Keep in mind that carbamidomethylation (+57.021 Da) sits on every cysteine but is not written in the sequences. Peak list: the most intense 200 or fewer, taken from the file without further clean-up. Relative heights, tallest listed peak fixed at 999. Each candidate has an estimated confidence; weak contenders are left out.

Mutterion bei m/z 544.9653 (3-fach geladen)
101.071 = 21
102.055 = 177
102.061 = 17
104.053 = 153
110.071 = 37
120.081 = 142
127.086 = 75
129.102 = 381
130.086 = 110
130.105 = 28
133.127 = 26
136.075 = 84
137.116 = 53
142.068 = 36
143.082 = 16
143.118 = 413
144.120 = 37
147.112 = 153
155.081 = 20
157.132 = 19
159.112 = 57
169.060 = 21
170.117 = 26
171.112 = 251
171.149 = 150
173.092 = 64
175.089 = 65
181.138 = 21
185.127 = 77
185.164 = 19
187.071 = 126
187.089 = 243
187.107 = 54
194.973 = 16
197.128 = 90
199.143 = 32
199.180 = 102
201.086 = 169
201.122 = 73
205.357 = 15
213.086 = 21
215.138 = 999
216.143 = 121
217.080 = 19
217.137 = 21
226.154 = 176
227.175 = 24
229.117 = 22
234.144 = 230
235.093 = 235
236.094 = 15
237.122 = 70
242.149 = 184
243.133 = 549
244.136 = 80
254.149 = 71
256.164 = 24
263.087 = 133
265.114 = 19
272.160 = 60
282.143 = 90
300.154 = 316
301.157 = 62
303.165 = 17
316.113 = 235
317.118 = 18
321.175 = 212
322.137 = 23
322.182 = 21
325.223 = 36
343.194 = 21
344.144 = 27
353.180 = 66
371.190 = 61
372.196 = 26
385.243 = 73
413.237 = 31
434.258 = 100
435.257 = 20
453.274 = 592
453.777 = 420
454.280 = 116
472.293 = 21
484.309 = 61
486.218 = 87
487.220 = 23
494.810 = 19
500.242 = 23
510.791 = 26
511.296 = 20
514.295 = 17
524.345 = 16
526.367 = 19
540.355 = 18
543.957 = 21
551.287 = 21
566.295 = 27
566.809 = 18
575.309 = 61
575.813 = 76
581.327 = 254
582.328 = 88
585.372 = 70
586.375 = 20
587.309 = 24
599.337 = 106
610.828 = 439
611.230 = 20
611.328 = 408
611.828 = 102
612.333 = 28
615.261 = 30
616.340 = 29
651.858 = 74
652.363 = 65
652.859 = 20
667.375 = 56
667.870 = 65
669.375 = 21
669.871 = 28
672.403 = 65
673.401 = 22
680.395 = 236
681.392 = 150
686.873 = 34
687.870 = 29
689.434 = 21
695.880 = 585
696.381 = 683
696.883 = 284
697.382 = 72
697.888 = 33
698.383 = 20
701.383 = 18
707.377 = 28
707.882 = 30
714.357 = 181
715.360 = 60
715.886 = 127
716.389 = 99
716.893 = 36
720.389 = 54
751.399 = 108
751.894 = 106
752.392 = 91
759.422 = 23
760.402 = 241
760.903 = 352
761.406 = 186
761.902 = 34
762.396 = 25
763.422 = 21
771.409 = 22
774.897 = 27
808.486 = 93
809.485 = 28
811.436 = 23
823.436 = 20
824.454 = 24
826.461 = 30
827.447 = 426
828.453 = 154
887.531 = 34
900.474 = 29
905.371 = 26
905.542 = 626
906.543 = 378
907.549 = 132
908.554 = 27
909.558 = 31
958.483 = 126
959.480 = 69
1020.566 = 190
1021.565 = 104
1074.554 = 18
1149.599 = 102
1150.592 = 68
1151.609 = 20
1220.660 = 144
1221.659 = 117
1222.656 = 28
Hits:
1. IEGIAEDPKVFLSSK	99%
Mods: none
Formula: C74H121N17O24
Monoisotopic mass: 1631.8770 Da
Error: -1.8 ppm
Explained intensity: 71%
Protein match: Consortin (CNST, Q6PJW8)
Organism: Homo sapiens
Annotation: 102.06 (immonium E); 120.08 (immonium F); 129.10 (y(1)-H2O); 130.09 (y(1)-NH3); 130.11 (y(1)-H2O M+1); 143.12 (internal-GI-CO); 144.12 (internal-GI-CO M+1); 147.11 (y(1)); 157.13 (internal-IA-CO); 169.06 (internal-EG-H2O); 171.11 (internal-GI); 173.09 (internal-AE-CO); 185.13 (internal-IA); 187.07 (internal-EG); 201.09 (internal-AE); 201.12 (internal-LS); 213.09 (internal-DP); 215.14 (a(2)); 216.14 (a(2) M+1); 226.15 (internal-PK); 234.14 (y(2)); 242.15 (internal-GIA); 243.13 (b(2)); 244.14 (b(2) M+1); 272.16 (a(3)); 282.14 (b(3)-H2O); 300.15 (b(3)); 301.16 (b(3) M+1); 303.17 (y(3)-H2O); 316.11 (internal-AED); 317.12 (internal-AED M+1); 321.18 (y(3)); 322.18 (y(3) M+1); 325.22 (internal-PKV); 371.19 (internal-EGIA); 372.20 (internal-EGIA M+1); 385.24 (a(4)); 413.24 (b(4)); 434.26 (y(4)); 435.26 (y(4) M+1); 453.27 (y(8)²⁺); 453.78 (y(8)²⁺ M+1); 454.28 (y(8)²⁺ M+2); 472.29 (internal-PKVF); 510.79 (y(9)²⁺); 511.30 (y(9)²⁺ M+1); 575.31 (y(10)²⁺); 575.81 (y(10)²⁺ M+1); 581.33 (y(5)); 582.33 (y(5) M+1); 585.37 (internal-PKVFL); 586.38 (internal-PKVFL M+1); 610.83 (y(11)²⁺); 611.33 (y(11)²⁺ M+1); 611.83 (y(11)²⁺ M+2); 612.33 (y(11)²⁺ M+3); 667.38 (y(12)²⁺); 667.87 (y(12)²⁺ M+1); 672.40 (internal-PKVFLS); 673.40 (internal-PKVFLS M+1); 680.40 (y(6)); 686.87 (y(13)-H2O²⁺); 695.88 (y(13)²⁺); 696.38 (y(13)²⁺ M+1); 696.88 (y(13)²⁺ M+2); 697.38 (y(13)²⁺ M+3); 751.40 (y(14)-H2O²⁺); 751.89 (y(14)-H2O²⁺ M+1); 752.39 (y(14)-H2O²⁺ M+2); 760.40 (y(14)²⁺); 760.90 (y(14)²⁺ M+1); 761.41 (y(14)²⁺ M+2); 761.90 (y(14)²⁺ M+3); 808.49 (y(7)); 809.49 (y(7) M+1); 887.53 (y(8)-H2O); 905.54 (y(8)); 906.54 (y(8) M+1); 907.55 (y(8) M+2); 908.55 (y(8) M+3); 1020.57 (y(9)); 1021.57 (y(9) M+1)

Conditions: Sample organism: Homo sapiens. Recorded for this sample: extract: whole proteome; method: triplex SILAC (light/medium/heavy), basic reversed-phase fractionation, Q Exactive; silac mix: light lenalidomide 1 uM, medium lenalidomide 10 uM, heavy DMSO; fraction: 06. The digesting enzyme was trypsin. Fragmented by HCD.